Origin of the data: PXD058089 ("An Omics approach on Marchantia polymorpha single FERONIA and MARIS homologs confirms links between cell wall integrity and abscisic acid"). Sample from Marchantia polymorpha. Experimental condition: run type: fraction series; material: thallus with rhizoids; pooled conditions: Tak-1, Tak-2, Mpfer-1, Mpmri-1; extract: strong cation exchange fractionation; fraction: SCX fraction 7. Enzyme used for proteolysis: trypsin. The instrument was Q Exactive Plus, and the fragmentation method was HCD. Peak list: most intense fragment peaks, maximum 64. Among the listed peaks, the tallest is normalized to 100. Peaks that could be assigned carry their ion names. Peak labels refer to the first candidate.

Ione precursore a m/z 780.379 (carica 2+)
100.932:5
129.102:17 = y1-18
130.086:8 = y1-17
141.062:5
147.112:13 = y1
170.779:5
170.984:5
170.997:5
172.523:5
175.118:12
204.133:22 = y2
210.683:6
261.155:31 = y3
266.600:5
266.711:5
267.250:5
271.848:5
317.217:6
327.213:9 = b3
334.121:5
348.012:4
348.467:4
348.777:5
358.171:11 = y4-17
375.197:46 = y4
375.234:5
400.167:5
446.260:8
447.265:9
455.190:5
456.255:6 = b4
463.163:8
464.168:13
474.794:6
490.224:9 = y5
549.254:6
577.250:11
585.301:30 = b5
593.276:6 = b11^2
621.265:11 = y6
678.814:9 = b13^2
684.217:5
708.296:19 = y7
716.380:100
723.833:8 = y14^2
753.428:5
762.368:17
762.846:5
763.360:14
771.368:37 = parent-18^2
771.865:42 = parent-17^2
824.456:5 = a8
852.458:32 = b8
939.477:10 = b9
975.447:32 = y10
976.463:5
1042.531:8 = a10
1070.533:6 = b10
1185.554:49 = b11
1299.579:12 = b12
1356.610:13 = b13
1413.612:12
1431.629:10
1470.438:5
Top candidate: IGREEPVASMDNGGK
Probability correct: 99%
Modified residues: none
Theoretical neutral mass: 1558.7410 Da
Bonds covered: 11 of 14
Precursor neutral mass: 1558.743 Da
Stretches of unproven order: G2-R3, P6-A8